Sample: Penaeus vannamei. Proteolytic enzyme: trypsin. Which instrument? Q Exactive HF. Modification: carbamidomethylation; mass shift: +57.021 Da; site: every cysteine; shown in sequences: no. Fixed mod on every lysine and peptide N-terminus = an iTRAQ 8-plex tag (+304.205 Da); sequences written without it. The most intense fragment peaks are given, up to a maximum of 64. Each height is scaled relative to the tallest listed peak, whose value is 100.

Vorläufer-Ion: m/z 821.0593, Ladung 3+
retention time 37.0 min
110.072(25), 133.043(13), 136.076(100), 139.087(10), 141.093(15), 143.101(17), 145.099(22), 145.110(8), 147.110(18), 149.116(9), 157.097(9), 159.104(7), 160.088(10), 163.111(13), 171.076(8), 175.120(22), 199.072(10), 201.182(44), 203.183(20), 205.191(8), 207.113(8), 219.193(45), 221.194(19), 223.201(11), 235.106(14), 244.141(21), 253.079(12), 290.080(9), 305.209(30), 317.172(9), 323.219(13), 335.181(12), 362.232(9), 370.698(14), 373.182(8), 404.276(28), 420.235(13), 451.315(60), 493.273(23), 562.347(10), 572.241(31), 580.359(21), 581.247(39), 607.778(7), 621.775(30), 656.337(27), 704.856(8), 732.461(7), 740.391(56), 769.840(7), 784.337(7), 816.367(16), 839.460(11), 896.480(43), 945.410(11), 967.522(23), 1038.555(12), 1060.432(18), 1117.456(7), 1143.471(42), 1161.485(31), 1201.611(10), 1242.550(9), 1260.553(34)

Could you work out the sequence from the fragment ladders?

With m/z 821.0593 and charge 3+, the precursor has a neutral mass of 2460.156 Da.

y fragments, read from the C-terminus, starting with one water and one proton (19.018):
y1 451.315: +432.297 = K(+304.21)
y2 580.359: +129.044 = E
y3 740.391: +160.032 = C(+57.02)
y4 839.460: +99.069 = V
y5 896.480: +57.020 = G
y6 967.522: +71.042 = A
y7 1038.555: +71.033 = A
y8 1201.611: +163.056 = Y
Subtracting the last y ion from MH+: 1259.55 = a gap, left open

From a start of one proton (1.007), the b ions read from the N-terminal end:
b1 362.232: +361.225 = G with the terminal +304.21
b2 493.273: +131.041 = M
b3 656.337: +163.064 = Y
b4 816.367: +160.030 = C(+57.02)
b5 945.410: +129.043 = E
b6 1060.432: +115.022 = D
b7 1161.485: +101.053 = T
b8 1260.553: +99.068 = V

The matched sequence, GMYCEDTVYAAGVCEK, has a theoretical mass of 2460.158 Da.

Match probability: 99%
Explained peaks: Y immonium at 136.076, y1 at 451.315, y3 at 740.391, y5 at 896.480, b7-H2O at 1143.471, b8 at 1260.553, b7 at 1161.485, b3 at 656.337, y6 at 967.522, b2 at 493.273, y2 at 580.359, b6 at 1060.432, b4 at 816.367, internal-YA at 235.106, y3++ at 370.698, C(cam) immonium at 133.043, y4++ at 420.235, y7 at 1038.555, b5 at 945.410, y4 at 839.460, y8 at 1201.611, y2-H2O at 562.347, internal-GV at 157.097, b8-H2O at 1242.550, b1 at 362.232, internal-CE at 290.080, internal-YA-CO at 207.113